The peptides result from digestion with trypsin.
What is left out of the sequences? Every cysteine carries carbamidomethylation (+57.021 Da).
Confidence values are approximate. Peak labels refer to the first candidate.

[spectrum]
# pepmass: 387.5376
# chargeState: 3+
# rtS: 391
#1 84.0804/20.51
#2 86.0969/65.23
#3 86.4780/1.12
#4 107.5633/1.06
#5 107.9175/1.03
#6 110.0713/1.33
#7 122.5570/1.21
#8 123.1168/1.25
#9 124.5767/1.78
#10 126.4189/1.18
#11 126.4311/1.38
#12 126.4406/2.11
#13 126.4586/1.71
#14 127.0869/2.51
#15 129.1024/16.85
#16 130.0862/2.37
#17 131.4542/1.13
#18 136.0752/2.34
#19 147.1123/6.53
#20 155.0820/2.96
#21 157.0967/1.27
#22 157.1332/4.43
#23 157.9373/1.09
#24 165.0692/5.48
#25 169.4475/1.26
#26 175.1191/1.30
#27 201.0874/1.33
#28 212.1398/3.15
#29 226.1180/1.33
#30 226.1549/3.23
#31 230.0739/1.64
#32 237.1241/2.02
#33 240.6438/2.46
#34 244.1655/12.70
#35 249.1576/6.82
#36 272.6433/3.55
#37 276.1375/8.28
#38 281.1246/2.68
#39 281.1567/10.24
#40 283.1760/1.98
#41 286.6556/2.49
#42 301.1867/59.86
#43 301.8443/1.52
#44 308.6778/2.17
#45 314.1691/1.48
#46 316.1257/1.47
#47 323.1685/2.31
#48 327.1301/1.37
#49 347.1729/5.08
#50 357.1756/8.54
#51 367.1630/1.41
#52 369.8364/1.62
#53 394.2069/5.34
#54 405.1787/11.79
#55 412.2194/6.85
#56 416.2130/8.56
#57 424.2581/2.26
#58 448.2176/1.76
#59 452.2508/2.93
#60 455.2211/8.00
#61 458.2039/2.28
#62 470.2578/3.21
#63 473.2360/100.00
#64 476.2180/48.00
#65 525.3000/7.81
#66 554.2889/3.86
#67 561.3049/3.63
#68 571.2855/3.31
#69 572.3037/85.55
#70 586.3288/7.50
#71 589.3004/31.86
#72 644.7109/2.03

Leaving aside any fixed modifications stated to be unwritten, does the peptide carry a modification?
Yes. Present: oxidation on M1.

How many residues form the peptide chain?
It has 11 residues.

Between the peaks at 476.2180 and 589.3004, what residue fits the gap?
The gap is 113.0824, which matches leucine or isoleucine (L/I), residue mass 113.0841.

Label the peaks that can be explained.
  84.0804 Imm-K-NH3
  86.0969 Imm-L/I
  127.0869 int GP-CO
  129.1024 y1-H2O+
  130.0862 y1-NH3+
  147.1123 y1+
  155.0820 int GP
  157.0967 int VG
  201.0874 int EA
  212.1398 b2-CH4SO+
  226.1549 y2-H2O+
  237.1241 y5++
  244.1655 y2+
  276.1375 b2+
  283.1760 y3-H2O+
  286.6556 y6++
  301.1867 y3+
  314.1691 int EAI
  327.1301 int GDGP
  405.1787 b3+
  412.2194 b4-CH4SO+
  416.2130 y4+
  455.2211 y5-H2O+
  458.2039 b4-H2O+
  473.2360 y5+
  476.2180 b4+
  525.3000 b5-CH4SO+
  554.2889 y6-H2O+
  561.3049 a5+
  571.2855 b5-H2O+
  572.3037 y6+
  589.3004 b5+

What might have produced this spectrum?
M[+15.9949]KEAIVGDGPK (confidence 0.99)

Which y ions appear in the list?
y1, y2, y3, y4, y5 and y6.

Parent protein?
Enoyl reductase (ER) domain-containing protein (SMACR_06438, A0A8S8ZKD0), residues 1 to 11.

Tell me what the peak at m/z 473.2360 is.
The ion y5+ accounts for m/z 473.2360: the last 5 residues (GDGPK), charge 1+.

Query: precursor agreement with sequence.
The error is +0.2 ppm relative to the theoretical m/z of 387.5375.